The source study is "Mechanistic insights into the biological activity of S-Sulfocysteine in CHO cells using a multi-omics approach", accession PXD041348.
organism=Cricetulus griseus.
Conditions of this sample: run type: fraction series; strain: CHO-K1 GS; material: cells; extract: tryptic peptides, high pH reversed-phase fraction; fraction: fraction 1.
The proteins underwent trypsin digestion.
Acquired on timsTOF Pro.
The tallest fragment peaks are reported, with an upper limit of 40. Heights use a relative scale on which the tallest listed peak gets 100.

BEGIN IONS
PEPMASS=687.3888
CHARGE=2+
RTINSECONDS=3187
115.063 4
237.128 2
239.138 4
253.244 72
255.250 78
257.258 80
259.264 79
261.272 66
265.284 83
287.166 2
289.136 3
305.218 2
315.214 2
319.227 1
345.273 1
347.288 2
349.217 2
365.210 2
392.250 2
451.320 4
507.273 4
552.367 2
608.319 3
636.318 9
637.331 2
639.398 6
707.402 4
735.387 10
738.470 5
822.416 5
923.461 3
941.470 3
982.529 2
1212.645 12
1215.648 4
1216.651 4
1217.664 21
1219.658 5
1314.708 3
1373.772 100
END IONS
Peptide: (tmtpro)-SDEVSTK(tmtpro)
Match confidence: fairly high, 90%
Modified residues: a TMTpro tag on the N-terminus and a TMTpro tag on K7
Calculated monoisotopic mass: 1372.7695 Da
Precursor error: -4.7 ppm
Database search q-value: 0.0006
Observed mass: 1372.763 Da
Stretches of unproven order: none
Fragment matches: 392.250 b1; 451.320 y1; 507.273 b2; 552.367 y2; 608.319 a3; 636.318 b3; 639.398 y3; 735.387 b4; 738.470 y4; 822.416 b5; 923.461 b6; 982.529 y6; 1373.772 parent